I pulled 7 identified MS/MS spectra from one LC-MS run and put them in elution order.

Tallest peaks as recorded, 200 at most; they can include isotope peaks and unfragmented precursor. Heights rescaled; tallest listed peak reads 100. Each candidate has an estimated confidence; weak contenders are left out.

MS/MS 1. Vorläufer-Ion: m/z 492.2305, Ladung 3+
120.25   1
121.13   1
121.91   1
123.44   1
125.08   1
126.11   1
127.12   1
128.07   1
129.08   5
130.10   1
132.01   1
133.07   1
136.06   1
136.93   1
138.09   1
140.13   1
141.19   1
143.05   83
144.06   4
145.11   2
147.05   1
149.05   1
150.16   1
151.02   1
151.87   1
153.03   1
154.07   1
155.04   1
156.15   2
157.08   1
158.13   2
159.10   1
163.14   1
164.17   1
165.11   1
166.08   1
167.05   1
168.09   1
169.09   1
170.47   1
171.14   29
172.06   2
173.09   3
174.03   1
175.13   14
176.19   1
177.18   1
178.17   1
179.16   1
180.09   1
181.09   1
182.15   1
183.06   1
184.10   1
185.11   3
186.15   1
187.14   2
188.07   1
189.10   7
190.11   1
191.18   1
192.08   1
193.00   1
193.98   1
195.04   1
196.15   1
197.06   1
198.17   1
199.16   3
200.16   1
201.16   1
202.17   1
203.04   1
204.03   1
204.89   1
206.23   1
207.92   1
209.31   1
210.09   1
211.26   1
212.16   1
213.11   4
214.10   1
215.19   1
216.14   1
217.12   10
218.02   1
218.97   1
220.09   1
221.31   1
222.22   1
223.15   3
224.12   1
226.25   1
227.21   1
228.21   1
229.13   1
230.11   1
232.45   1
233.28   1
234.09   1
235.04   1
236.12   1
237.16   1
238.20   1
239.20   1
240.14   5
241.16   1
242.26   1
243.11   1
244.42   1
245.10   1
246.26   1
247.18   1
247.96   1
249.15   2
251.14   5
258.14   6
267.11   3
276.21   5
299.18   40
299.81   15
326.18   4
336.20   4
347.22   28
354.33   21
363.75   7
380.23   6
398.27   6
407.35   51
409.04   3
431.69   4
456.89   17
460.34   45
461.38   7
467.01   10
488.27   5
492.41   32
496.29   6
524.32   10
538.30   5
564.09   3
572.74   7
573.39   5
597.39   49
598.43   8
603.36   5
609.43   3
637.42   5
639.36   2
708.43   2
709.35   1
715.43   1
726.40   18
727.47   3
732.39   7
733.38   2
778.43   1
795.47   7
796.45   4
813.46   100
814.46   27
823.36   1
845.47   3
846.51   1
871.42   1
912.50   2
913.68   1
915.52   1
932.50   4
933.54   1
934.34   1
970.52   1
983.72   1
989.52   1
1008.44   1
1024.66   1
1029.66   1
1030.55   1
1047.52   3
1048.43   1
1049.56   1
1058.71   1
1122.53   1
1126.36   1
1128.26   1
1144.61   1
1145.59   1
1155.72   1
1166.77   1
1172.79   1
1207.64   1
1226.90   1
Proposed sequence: TDNPDSIEDKNAR, probability 0.90
Elemental formula: C58H95N19O26 | Precursor error: +0.1 ppm
Matched peaks:
- 175.13: y1
- 488.27: y4
- 603.36: y5
- 732.39: y6
- 845.47: y7
- 932.50: y8
- 467.01: y8 2+
- 1047.52: y9
- 524.32: y9 2+
- 572.74: y10 2+
- 217.12: b2
- 158.13: y1-NH3
- 199.16: b2-H2O
- 726.40: b7-NH3
- 189.10: a2
- 727.47: b7-NH3 isotope
- 733.38: y6 isotope
- 846.51: y7 isotope
- 933.54: y8 isotope
- 1048.43: y9 isotope

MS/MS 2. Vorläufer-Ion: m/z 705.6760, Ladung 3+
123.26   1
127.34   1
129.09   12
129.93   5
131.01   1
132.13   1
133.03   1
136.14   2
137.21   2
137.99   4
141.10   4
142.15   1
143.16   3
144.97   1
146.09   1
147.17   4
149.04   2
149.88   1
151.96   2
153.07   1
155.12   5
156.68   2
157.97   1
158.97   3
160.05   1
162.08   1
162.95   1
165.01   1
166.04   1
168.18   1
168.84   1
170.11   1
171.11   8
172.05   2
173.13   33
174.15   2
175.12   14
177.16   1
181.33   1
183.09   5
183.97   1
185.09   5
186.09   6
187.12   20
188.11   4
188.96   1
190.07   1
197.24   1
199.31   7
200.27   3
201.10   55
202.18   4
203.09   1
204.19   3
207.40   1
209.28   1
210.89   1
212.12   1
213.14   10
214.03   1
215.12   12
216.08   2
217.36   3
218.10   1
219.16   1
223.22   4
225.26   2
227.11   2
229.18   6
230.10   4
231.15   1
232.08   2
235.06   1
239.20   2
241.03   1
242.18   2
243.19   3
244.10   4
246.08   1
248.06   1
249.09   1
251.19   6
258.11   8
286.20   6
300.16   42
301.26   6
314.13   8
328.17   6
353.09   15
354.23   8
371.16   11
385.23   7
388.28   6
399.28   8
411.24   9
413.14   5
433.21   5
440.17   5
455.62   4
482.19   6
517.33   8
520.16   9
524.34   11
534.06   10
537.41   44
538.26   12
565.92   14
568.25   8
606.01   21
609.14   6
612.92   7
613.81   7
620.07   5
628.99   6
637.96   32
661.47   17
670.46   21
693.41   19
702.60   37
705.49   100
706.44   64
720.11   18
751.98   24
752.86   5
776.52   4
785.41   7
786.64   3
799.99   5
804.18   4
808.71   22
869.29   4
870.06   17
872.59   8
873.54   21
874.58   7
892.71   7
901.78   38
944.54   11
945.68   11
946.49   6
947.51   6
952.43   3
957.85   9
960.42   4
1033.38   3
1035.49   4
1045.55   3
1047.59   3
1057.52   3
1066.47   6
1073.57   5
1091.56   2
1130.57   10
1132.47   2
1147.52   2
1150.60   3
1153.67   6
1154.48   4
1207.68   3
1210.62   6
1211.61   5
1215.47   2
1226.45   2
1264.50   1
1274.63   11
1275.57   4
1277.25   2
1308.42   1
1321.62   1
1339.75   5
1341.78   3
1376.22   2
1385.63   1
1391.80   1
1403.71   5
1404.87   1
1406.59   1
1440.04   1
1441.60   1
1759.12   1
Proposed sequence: AEIGELVEGSGGGSSTM(ox)PHKR, probability 0.99
Elemental formula: C86H143N27O33S | Precursor error: -0.0 ppm
Matched peaks:
- 175.12: y1
- 440.17: y3
- 785.41: y6
- 872.59: y7
- 1073.57: y10
- 1130.57: y11
- 565.92: y11 2+
- 609.14: y12 2+
- 1274.63: y13
- 637.96: y13 2+
- 1403.71: y14
- 702.60: y14 2+
- 751.98: y15 2+
- 808.71: y16 2+
- 901.78: y18 2+
- 957.85: y19 2+
- 201.10: b2
- 314.13: b3
- 371.16: b4
- 628.99: y13-H2O 2+
- 1385.63: y14-H2O
- 183.09: b2-H2O
- 482.19: b5-H2O
- 173.13: a2
- 353.09: b4-H2O or y10-NH3 3+
- 537.41: y4 or y10 2+
- 1275.57: y13 isotope
- 1404.87: y14 isotope

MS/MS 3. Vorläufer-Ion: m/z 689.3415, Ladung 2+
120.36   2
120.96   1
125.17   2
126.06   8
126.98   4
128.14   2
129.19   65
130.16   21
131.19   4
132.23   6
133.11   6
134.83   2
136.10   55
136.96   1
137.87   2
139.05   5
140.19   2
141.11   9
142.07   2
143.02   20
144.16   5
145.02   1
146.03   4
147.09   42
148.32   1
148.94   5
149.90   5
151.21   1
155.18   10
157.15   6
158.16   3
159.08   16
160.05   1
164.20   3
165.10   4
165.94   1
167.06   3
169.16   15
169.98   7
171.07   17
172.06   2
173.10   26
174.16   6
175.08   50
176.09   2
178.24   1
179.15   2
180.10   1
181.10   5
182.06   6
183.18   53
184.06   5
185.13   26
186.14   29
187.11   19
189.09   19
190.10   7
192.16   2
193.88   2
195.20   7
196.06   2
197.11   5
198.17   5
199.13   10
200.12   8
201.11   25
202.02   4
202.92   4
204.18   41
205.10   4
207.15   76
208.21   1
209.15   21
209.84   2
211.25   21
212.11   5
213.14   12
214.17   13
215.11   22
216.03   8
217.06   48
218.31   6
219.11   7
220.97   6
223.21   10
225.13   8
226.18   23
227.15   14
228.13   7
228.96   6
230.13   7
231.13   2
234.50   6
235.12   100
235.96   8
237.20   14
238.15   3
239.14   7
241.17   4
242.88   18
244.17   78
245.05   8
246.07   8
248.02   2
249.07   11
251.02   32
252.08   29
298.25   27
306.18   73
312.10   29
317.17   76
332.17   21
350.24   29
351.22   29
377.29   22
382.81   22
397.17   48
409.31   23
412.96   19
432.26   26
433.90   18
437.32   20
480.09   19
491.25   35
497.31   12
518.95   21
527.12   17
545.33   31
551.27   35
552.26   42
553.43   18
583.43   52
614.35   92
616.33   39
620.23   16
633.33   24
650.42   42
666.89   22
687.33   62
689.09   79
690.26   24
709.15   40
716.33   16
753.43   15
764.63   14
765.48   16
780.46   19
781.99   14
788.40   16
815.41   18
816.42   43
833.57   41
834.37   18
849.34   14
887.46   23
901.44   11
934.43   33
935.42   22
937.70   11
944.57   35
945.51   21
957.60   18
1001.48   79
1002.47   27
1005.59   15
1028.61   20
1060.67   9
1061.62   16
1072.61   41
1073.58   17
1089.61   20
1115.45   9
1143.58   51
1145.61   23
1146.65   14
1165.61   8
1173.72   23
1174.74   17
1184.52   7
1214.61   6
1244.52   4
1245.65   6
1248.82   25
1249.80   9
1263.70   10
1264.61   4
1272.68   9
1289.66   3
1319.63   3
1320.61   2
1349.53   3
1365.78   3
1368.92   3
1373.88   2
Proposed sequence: YAAAGGAEAALDAAR, probability 0.99
Elemental formula: C58H92N18O21 | Precursor error: +0.0 ppm
Matched peaks:
- 175.08: y1
- 246.07: y2
- 317.17: y3
- 432.26: y4
- 545.33: y5
- 616.33: y6
- 687.33: y7
- 816.42: y8
- 887.46: y9
- 944.57: y10
- 1001.48: y11
- 1072.61: y12
- 1143.58: y13
- 1214.61: y14
- 235.12: b2
- 306.18: b3
- 377.29: b4
- 491.25: b6
- 1061.62: b12
- 157.15: y1-H2O
- 217.06: b2-H2O
- 815.41: b10-H2O
- 207.15: a2
- 945.51: y10 isotope
- 1002.47: y11 isotope
- 1073.58: y12 isotope

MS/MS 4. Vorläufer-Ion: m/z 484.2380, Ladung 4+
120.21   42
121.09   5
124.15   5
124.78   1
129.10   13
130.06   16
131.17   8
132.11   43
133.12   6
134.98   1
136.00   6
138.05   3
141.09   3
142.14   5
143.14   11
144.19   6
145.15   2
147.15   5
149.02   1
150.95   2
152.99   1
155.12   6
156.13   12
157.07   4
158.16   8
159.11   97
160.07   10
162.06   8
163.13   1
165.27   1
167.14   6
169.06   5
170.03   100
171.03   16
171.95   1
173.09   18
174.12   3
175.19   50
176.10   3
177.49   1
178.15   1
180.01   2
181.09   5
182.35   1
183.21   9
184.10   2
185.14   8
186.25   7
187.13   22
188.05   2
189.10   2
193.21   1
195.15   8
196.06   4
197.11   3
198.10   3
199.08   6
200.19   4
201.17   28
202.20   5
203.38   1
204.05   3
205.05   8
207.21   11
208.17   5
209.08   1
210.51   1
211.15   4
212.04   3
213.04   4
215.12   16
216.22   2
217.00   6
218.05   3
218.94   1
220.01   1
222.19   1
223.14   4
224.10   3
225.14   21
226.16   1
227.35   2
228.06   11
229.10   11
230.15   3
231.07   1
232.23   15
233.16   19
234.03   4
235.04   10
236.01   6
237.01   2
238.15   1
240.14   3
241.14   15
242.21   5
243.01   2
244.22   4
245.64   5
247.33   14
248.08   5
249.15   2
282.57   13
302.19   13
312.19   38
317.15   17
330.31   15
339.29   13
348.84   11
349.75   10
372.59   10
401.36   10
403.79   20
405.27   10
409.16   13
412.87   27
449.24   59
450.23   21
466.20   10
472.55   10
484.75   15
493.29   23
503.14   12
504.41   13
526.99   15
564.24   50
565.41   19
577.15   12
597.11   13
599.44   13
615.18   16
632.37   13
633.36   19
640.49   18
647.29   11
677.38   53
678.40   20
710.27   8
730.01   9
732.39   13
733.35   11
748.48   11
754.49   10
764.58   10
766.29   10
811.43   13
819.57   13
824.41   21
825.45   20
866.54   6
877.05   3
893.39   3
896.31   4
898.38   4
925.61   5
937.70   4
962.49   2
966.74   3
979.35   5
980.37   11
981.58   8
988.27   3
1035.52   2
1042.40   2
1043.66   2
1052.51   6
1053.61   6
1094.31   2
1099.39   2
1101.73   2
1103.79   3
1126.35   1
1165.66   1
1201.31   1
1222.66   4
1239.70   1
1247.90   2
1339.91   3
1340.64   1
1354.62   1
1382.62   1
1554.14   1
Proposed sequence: WVDHGTSVDLFLDHHR, probability 0.99
Elemental formula: C87H124N26O25 | Precursor error: -0.1 ppm
Matched peaks:
- 175.19: y1
- 312.19: y2
- 449.24: y3
- 225.14: y3 2+
- 564.24: y4
- 677.38: y5
- 339.29: y5 2+
- 824.41: y6
- 412.87: y6 2+
- 1052.51: y8
- 526.99: y8 2+
- 348.84: b6 2+
- 1035.52: y8-NH3
- 120.21: imm(F)
- 159.11: imm(W)
- 450.23: y3 isotope
- 565.41: y4 isotope
- 678.40: y5 isotope

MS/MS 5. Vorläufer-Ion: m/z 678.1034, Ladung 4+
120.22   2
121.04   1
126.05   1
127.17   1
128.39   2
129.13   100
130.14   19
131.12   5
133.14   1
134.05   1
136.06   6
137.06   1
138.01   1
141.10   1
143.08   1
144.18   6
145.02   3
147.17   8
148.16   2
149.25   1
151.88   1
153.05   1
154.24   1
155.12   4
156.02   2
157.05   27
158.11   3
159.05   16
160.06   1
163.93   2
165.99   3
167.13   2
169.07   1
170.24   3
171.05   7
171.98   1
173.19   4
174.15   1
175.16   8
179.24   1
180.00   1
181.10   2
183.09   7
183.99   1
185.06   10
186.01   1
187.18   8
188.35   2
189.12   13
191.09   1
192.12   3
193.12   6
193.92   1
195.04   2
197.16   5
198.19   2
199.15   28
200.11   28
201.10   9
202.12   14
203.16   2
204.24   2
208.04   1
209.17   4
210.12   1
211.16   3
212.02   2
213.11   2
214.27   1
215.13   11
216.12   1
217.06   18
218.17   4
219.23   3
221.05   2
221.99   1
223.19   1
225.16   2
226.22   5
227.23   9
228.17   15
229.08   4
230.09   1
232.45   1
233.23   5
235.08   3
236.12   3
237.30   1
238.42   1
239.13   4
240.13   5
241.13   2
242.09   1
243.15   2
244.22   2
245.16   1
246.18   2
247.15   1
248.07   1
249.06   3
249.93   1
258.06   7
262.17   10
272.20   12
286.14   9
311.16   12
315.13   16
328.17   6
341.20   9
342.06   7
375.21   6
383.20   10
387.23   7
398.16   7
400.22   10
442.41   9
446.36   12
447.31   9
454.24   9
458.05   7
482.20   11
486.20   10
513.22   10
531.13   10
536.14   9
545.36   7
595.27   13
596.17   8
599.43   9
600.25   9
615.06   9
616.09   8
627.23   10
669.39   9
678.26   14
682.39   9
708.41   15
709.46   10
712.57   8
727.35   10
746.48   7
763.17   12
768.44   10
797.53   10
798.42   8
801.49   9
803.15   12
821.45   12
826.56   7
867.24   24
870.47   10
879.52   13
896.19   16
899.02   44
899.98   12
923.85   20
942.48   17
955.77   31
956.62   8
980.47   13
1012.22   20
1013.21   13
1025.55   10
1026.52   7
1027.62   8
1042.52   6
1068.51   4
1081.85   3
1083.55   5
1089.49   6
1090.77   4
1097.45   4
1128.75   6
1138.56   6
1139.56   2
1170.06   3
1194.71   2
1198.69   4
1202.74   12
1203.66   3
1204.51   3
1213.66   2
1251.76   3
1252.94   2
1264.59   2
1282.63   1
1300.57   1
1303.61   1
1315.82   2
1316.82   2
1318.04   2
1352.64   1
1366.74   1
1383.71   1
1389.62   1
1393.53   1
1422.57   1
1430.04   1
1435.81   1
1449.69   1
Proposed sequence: GVDTSNLLISADAHLLM(ox)PYHVAIDK, probability 0.99
Elemental formula: C120H193N31O38S | Precursor error: +0.1 ppm
Matched peaks:
- 147.17: y1
- 262.17: y2
- 375.21: y3
- 446.36: y4
- 682.39: y6
- 942.48: y8
- 1089.49: y9
- 1202.74: y10
- 1315.82: y11
- 727.35: y12 2+
- 899.02: y16 2+
- 955.77: y17 2+
- 1012.22: y18 2+
- 157.05: b2
- 272.20: b3
- 129.13: a2 or y1-H2O
- 136.06: imm(Y)
- 1203.66: y10 isotope
- 1316.82: y11 isotope

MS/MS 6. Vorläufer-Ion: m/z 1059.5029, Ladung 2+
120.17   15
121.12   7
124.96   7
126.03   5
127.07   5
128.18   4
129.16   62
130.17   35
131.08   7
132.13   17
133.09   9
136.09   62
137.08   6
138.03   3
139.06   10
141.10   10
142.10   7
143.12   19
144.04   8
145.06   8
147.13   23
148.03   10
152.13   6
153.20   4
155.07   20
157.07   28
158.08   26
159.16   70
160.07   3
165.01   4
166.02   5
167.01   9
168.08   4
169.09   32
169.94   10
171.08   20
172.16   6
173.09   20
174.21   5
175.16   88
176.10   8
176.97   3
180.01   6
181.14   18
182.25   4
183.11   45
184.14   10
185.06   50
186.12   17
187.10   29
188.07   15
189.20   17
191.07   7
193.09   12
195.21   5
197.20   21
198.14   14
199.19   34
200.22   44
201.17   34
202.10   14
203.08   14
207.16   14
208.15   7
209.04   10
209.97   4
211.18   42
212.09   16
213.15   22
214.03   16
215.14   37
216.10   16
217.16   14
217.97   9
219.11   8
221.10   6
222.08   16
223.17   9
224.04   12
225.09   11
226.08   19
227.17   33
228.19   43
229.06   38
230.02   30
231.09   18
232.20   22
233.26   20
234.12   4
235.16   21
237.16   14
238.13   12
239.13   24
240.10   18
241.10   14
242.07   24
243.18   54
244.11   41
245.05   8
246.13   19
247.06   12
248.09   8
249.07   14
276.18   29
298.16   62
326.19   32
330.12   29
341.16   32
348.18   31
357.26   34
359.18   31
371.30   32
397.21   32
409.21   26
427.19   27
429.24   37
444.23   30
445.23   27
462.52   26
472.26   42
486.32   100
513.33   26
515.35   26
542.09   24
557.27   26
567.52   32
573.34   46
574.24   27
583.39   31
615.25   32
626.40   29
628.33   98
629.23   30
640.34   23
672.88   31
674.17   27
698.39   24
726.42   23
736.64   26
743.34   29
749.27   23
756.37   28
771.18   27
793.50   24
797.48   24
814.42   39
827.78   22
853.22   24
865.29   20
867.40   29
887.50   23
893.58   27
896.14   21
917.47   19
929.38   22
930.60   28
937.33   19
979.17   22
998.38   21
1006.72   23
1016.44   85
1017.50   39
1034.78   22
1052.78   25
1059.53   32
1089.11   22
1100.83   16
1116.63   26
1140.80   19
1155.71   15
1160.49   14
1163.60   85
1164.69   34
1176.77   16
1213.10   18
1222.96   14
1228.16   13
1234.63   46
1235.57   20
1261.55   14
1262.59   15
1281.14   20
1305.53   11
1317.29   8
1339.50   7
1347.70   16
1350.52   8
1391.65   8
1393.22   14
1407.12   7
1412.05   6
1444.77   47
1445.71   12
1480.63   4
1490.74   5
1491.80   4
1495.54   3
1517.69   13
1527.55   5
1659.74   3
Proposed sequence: DSLENDPLAFSDADAAPLTR, probability 0.99
Elemental formula: C90H140N24O35 | Precursor error: -0.0 ppm
Matched peaks:
- 175.16: y1
- 276.18: y2
- 486.32: y4
- 557.27: y5
- 628.33: y6
- 814.42: y8
- 929.38: y9
- 1016.44: y10
- 1163.60: y11
- 1234.63: y12
- 1347.70: y13
- 1444.77: y14
- 203.08: b2
- 445.23: b4
- 1490.74: b14
- 726.42: y7-NH3
- 185.06: b2-H2O
- 298.16: b3-H2O
- 427.19: b4-H2O
- 867.40: b8-NH3
- 743.34: y7 or a7
- 120.17: imm(F)
- 629.23: y6 isotope
- 1017.50: y10 isotope
- 1164.69: y11 isotope
- 1235.57: y12 isotope
- 1445.71: y14 isotope
- 1491.80: b14 isotope

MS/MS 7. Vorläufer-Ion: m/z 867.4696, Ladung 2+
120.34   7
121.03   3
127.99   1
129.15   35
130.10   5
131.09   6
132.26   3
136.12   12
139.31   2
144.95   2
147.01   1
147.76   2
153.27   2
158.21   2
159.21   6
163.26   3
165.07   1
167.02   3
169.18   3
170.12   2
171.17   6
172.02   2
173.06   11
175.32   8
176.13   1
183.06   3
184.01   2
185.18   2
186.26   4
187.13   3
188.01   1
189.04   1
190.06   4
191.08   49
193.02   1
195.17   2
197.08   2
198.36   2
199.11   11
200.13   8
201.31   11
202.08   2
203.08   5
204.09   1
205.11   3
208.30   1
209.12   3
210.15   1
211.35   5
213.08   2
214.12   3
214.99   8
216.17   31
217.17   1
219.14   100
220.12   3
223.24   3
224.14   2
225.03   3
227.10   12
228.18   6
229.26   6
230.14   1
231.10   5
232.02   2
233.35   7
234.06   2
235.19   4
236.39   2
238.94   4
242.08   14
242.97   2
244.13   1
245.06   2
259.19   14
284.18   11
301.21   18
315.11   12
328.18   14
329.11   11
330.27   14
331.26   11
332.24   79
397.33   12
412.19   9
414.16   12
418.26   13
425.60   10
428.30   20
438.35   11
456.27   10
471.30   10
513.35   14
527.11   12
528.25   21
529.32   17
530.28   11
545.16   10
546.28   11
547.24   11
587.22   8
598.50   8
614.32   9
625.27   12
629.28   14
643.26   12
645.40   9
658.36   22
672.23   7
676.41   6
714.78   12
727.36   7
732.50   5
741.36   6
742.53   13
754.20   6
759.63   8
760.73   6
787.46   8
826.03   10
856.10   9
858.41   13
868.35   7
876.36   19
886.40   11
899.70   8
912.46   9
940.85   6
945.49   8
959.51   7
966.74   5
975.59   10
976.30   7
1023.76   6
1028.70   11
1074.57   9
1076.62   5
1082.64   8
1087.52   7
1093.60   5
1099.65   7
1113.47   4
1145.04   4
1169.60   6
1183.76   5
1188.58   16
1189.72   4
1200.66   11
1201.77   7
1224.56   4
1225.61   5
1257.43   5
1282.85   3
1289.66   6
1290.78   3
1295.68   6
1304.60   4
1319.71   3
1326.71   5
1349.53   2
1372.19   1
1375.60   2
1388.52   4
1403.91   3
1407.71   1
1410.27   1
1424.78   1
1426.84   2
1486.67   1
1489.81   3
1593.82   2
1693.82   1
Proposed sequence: AFLLTNVVEAEESKLA, probability 0.99
Elemental formula: C78H128N18O26 | Precursor error: -0.0 ppm
Matched peaks:
- 203.08: y2
- 331.26: y3
- 418.26: y4
- 547.24: y5
- 676.41: y6
- 876.36: y8
- 975.59: y9
- 1074.57: y10
- 1188.58: y11
- 1289.66: y12
- 645.40: y12 2+
- 219.14: b2
- 332.24: b3
- 546.28: b5
- 185.18: y2-H2O
- 658.36: y6-H2O
- 315.11: b3-NH3
- 528.25: b5-H2O
- 643.26: b6-NH3
- 741.36: b7-H2O
- 742.53: b7-NH3
- 1169.60: b11-H2O
- 191.08: a2
- 959.51: a9
- 1189.72: y11 isotope
- 1290.78: y12 isotope

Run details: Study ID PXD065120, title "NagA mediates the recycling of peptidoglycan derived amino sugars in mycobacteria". The sample material stems from Mycolicibacterium smegmatis. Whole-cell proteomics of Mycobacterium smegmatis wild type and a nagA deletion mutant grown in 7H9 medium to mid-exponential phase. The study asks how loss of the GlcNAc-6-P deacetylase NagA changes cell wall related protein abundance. The sample: material: whole cells; medium: Middlebrook 7H9; time: mid-exponential phase (OD600 0.8); genotype: nagA deletion mutant. Digestion of the proteins employed trypsin. Mass spectrometer used: Orbitrap Fusion. Expect fragment mass errors of up to 0.5 m/z.